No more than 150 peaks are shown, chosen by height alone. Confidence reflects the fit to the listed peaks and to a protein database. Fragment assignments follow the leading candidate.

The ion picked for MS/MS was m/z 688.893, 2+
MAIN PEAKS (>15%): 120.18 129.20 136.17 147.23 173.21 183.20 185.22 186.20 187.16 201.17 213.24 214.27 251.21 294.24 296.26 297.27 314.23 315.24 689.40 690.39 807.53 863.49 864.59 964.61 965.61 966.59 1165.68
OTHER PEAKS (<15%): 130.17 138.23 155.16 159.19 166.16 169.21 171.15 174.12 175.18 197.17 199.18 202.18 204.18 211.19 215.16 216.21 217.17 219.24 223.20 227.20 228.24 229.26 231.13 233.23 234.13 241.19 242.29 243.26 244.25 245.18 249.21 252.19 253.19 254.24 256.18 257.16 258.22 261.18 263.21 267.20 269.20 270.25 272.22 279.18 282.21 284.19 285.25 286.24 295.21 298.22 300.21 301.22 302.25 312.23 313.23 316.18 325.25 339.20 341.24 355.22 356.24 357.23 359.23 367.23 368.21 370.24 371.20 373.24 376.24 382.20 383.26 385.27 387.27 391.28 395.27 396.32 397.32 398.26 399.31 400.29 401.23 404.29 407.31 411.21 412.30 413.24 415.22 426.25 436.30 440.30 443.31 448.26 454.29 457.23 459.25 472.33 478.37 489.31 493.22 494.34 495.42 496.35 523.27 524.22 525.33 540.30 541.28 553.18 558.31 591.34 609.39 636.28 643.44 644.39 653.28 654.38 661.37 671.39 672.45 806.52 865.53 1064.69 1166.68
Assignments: [(120.18, "Imm-F"), (129.20, "y1-H2O"), (147.23, "y1"), (185.22, "a2"), (213.24, "b2"), (294.24, "y2"), (296.26, "b3-H2O"), (314.23, "b3"), (407.31, "y3"), (413.24, "b4"), (494.34, "y4"), (591.34, "y5-NH3"), (806.52, "y7"), (863.49, "y8"), (964.61, "y9")]
Best match: IVTVTGPTNSIFK
Confidence: firm, 99%
Modifications: none
Cleavages seen: 9 of 12
From protein: Poly(RC)-binding protein 4 isoform X1 (LOC408372, A0A7M7IIY9)
Residues the ladder does not order: I1-V2, P7-N9

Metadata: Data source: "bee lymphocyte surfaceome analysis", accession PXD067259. The sample under study is from Apis mellifera. The sample: material: hemocytes; extract: cell-surface tryptic shaving peptides. Protein digestion was performed with trypsin. These are HCD spectra acquired on Orbitrap Exploris 240. Fragment m/z values are accurate only to about 0.5.